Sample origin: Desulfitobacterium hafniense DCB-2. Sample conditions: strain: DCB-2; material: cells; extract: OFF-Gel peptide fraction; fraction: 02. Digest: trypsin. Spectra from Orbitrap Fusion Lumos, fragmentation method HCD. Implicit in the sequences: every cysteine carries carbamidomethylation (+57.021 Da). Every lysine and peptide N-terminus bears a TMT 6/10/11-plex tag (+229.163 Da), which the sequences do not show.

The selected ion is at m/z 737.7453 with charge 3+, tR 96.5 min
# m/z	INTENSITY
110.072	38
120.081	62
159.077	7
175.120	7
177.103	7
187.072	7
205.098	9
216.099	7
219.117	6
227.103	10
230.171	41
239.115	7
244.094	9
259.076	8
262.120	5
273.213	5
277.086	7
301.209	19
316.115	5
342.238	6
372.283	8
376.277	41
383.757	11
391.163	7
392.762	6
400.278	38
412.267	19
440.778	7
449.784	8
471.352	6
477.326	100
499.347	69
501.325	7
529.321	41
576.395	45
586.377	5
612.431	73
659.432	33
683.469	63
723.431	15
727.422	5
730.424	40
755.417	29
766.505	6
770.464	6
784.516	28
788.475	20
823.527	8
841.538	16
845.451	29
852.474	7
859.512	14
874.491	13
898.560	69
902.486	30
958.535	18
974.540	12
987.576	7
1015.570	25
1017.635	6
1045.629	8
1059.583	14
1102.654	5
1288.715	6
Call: AVVLATGGFGAN(+0.98)AEM(+15.99)VTK [probable]
Mass error: +5.3 ppm; Bonds covered: 16 of 17; Source protein: Urocanate reductase (Dhaf_4309, B8FUP4); Location: 224-241
Marked peaks:
120.081  imm(F)
159.077  internal-TG
177.103  internal-GF-CO
187.072  internal-AN(+0.98)
205.098  internal-GF
216.099  internal-TGG
230.171  cleaved tag
244.094  internal-GAN(+0.98)
259.076  internal-EM(+15.99)-H2O
262.120  internal-GGF
273.213  a1+
277.086  internal-EM(+15.99)
301.209  b1+
316.115  internal-N(+0.98)AE
372.283  a2+
376.277  y1+
391.163  internal-FGAN(+0.98)
400.278  b2+
471.352  a3+
477.326  y2+
499.347  b3+
576.395  y3+
612.431  b4+
659.432  y4-CH4SO+
683.469  b5+
723.431  y4+
766.505  b6-H2O+
784.516  b6+
788.475  y5-CH4SO+
823.527  b7-H2O+
841.538  b7+
852.474  y5+
859.512  y6-CH4SO+
898.560  b8+
974.540  y7-CH4SO+
1017.635  a9+
1045.629  b9+
1102.654  b10+
1288.715  b12+